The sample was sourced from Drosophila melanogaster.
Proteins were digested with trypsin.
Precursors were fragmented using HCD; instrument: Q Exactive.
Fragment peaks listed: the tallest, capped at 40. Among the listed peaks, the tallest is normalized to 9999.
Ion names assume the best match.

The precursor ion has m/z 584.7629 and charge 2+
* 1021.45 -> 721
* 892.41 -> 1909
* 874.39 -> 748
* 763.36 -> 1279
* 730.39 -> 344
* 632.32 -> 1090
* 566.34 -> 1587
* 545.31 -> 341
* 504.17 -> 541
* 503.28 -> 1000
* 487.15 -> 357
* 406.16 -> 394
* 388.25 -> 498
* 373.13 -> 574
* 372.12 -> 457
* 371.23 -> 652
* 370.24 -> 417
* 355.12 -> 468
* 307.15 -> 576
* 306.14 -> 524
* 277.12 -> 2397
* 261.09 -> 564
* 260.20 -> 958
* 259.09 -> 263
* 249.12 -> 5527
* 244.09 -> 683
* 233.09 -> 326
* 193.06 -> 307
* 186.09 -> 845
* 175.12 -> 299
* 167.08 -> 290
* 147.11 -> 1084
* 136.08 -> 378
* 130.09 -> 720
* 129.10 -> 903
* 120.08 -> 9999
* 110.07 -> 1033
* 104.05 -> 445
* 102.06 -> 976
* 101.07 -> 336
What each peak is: y1 147.11 | y2 260.20 | y3 388.25 | y4 503.28 | y5 632.32 | y6 763.36 | y7 892.41 | y8 1021.45 | b2 277.12 | b3 406.16 | y1-H2O 129.10 | y1-NH3 130.09 | y3-H2O 370.24 | y3-NH3 371.23 | y7-H2O 874.39 | a2 249.12 | int. EM-CO 233.09 | int. DQ 244.09 | int. EE 259.09 | int. EM 261.09 | int. EDQ-H2O 355.12 | int. EDQ 373.13 | int. MEDQ 504.17 | imm Q 101.07 | imm E 102.06 | imm M 104.05 | imm F 120.08
Possible identities:
  FEEMEDQLK	99%
Modified residues: none | Molecular formula: C50H77N11O19S | Matched intensity: 83% | Protein match: LD29322p (Dmel\CG8507, Q9VH64) | Position in protein: 348-356 | Species: Drosophila melanogaster | Measured neutral mass: 1167.511 Da | Order not shown by the fragments: none